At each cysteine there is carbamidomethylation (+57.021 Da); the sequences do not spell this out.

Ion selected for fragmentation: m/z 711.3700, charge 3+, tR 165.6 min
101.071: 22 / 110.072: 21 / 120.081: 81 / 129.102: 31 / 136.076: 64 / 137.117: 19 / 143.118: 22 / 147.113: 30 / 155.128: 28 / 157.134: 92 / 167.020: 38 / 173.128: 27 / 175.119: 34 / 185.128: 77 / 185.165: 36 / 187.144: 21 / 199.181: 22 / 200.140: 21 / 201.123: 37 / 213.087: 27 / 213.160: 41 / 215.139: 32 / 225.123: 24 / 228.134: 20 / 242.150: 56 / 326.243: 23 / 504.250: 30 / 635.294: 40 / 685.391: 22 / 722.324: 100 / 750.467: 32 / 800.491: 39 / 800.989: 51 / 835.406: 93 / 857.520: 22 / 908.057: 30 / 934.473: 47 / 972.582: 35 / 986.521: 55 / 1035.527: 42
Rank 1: LQNLDALTN[Deamidated]LTVLSMQSNR
How sure: 0.45
Other candidates: LQN[Deamidated]LDALTNLTVLSMQSNR (0.45)
Positional isomers that this scan does not fully resolve.
Species: Homo sapiens
Annotated peaks, assuming the first: 175.12 y1 | 504.25 y4 | 635.29 y5 | 722.32 y6 | 835.41 y7 | 934.47 y8 | 1035.53 y9 | 242.15 b2 | 225.12 b2-NH3 | 101.07 imm(Q)

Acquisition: Organism: Homo sapiens. Sample conditions: material: prostate tissue, formalin-fixed paraffin-embedded; method: Super-SILAC spike-in standard, SAX fractionation, Q Exactive; extract: whole cell protein extract, FASP digest. Digest: trypsin. Fragmentation mode: HCD.